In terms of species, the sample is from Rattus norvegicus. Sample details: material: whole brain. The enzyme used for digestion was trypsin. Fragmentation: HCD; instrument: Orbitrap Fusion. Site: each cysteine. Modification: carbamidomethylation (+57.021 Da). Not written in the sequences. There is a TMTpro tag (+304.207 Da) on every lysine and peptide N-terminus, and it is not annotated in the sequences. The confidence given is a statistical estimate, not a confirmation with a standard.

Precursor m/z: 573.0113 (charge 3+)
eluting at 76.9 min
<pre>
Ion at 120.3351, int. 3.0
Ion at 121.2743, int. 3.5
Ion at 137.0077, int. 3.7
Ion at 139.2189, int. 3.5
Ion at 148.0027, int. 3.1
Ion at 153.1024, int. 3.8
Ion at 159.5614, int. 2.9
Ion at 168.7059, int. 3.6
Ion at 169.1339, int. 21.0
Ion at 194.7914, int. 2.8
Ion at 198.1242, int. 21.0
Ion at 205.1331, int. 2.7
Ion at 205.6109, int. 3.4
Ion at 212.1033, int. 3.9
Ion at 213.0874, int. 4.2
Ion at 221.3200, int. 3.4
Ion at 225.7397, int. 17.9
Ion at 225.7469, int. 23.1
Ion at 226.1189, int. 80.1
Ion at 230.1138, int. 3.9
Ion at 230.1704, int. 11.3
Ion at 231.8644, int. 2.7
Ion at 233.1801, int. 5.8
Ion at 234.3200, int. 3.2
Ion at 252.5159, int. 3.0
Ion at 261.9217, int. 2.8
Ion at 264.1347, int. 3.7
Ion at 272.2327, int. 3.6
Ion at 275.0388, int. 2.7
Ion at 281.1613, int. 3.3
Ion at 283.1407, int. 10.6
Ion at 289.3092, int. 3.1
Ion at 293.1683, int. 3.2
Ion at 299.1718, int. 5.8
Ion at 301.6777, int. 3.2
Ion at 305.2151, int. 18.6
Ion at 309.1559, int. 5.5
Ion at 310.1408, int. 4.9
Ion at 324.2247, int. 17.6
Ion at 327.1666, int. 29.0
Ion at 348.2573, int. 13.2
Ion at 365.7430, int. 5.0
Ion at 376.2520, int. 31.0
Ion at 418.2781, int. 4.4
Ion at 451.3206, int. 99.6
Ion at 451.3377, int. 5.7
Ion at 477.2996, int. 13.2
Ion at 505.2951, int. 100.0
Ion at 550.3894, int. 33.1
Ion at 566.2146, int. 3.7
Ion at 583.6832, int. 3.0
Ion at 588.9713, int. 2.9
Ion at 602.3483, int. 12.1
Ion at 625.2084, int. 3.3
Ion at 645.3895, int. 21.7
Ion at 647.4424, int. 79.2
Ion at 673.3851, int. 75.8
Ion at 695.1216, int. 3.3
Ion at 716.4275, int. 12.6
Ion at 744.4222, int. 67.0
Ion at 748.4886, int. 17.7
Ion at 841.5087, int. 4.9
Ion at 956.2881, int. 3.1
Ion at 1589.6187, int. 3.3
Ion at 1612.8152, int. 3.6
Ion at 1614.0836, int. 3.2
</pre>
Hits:
#1 AEPAAPQTPVK	0.99
Modifications: only the fixed ones | Molecular formula: C65[13C]14H131N15[15N]4O22 | Calculated monoisotopic mass: 1716.0067 Da | Precursor error: +3.1 ppm | Protein match: Myosin light chain 6B like 1 (Myl6bl1, D3ZHA7) | Position in protein: 35-45 | Protein's organism: Rattus norvegicus | Order not fixed by the main ion series: P6-Q7
Peak labels: 451.3206 = y(1), 550.3894 = y(2), 647.4424 = y(3), 324.2247 = y(3) 2+, 748.4886 = y(4), 376.2520 = b(1), 505.2951 = b(2), 602.3483 = b(3), 673.3851 = b(4), 744.4222 = b(5), 365.7430 = y(4)-H2O 2+, 348.2573 = a(1), 477.2996 = a(2), 645.3895 = a(4), 716.4275 = a(5), 198.1242 = int(PQ-CO), 212.1033 = int(QT-H2O), 226.1189 = int(PQ), 230.1138 = int(QT), 309.1559 = int(PQT-H2O), 327.1666 = int(PQT), 305.2151 = cleaved tag